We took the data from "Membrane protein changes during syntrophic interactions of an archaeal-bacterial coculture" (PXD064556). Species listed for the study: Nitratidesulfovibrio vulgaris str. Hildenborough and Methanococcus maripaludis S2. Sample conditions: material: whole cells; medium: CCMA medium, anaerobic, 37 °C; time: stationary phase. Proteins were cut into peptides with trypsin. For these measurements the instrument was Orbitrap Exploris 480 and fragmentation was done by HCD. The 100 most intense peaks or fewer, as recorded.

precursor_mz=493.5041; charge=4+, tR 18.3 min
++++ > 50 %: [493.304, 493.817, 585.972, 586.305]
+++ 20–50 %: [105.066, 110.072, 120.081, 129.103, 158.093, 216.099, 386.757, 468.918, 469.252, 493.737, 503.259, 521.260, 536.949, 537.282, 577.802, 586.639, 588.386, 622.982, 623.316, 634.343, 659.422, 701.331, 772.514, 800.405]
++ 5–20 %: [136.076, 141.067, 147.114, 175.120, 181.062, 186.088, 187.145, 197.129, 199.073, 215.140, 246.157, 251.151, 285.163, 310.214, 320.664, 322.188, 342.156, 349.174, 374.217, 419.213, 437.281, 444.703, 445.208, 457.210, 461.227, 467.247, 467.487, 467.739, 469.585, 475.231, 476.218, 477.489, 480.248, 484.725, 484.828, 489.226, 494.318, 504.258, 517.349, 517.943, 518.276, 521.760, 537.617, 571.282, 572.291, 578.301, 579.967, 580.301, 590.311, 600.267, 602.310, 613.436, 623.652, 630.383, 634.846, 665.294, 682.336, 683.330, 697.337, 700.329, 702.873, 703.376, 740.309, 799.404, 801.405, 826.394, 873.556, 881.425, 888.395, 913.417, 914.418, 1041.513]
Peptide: SQFGFHLIKSEGHEAQR
Probability: 99%
Alternatives: -
Mass error: +5.8 ppm | Source protein: Periplasmic chaperone PpiD (DVU_1065, Q72D64) | Position in protein: 355-371 | Organism: Nitratidesulfovibrio vulgaris | Neutral mass: 1969.987 Da | Residues the ladder does not order: S1-Q2, S10-E11, A15-Q16
Fragment annotation:
immonium H: 110.07
immonium F: 120.08
y(1)-NH3: 158.09
y(1): 175.12
b(2)-NH3: 199.07
b(2): 216.10
HL internal: 251.15
y(5)²⁺: 320.66
GFH internal: 342.16
y(6)²⁺: 349.17
y(3): 374.22
y(8)²⁺: 457.21
y(12)³⁺: 468.92
y(12)³⁺+i: 469.25
y(12)³⁺+2i: 469.59
FGFH internal: 489.23
y(4): 503.26
y(4)+i: 504.26
y(13)³⁺: 517.94
y(13)³⁺+i: 518.28
y(9)²⁺: 521.26
y(9)²⁺+i: 521.76
y(14)³⁺: 536.95
y(14)³⁺+i: 537.28
y(14)³⁺+2i: 537.62
y(10)²⁺: 577.80
y(10)²⁺+i: 578.30
y(15)³⁺: 585.97
y(15)³⁺+i: 586.31
y(15)³⁺+2i: 586.64
y(11)²⁺: 634.34
y(11)²⁺+i: 634.85
y(6): 697.34
y(12)²⁺: 702.87
y(12)²⁺+i: 703.38
y(8): 913.42
y(8)+i: 914.42
y(9): 1041.51
Further peaks fit a co-eluting peptide: LTLAATLKR, 2+, precursor 493.82. Ions: b(2) 215.14, y(4) 517.35, y(5) 588.39, y(6) 659.42, y(8) 873.56